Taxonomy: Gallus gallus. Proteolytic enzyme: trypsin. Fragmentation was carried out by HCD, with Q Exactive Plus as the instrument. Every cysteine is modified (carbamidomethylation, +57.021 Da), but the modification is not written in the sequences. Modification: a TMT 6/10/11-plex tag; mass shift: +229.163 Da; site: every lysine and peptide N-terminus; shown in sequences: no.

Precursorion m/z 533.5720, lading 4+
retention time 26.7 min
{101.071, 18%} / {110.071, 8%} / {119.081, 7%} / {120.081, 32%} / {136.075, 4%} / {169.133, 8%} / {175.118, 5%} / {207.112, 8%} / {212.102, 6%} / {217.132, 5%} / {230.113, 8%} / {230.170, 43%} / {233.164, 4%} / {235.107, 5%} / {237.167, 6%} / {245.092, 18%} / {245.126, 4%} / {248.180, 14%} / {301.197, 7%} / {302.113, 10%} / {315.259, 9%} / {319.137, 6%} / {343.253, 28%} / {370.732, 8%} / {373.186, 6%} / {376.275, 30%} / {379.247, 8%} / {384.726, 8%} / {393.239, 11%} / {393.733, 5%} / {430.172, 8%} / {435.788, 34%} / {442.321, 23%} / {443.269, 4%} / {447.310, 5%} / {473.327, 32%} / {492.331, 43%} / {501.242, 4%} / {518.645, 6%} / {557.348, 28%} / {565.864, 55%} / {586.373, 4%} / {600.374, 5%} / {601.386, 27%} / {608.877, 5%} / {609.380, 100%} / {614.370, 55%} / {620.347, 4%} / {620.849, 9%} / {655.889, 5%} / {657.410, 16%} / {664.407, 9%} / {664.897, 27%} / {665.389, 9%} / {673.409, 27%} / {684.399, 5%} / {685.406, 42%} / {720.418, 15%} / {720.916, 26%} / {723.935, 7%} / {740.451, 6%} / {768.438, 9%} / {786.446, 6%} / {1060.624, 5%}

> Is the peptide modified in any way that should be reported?
Modified: yes (deamidation on N3).

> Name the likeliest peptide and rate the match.
#1 LVN(+0.98)GATQSFIIRPQK	0.98

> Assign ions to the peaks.
609.380 (y8 2+) | 614.370 (b4) | 565.864 (y7 2+) | 492.331 (y6 2+) | 230.170 (whole tag) | 685.406 (b5) | 435.788 (y5 2+) | 120.081 (imm(F)) | 376.275 (y1) | 343.253 (b1) | 557.348 (b3) | 664.897 (y9-NH3 2+) | 673.409 (y9 2+) | 601.386 (y3) | 442.321 (b2) | 101.071 (imm(Q)) | 657.410 (a5) | 768.438 (b6-H2O) | 664.407 (y9-H2O 2+) | 315.259 (a1) | 379.247 (y4 2+) | 230.113 (TQ internal) | 207.112 (SF-CO internal) | 370.732 (y4-NH3 2+) | 723.935 (y10 2+) | 301.197 (y3 2+) | 786.446 (b6) | 212.102 (TQ-H2O internal) | 235.107 (SF internal) | 600.374 (y8-H2O 2+) | 586.373 (a4)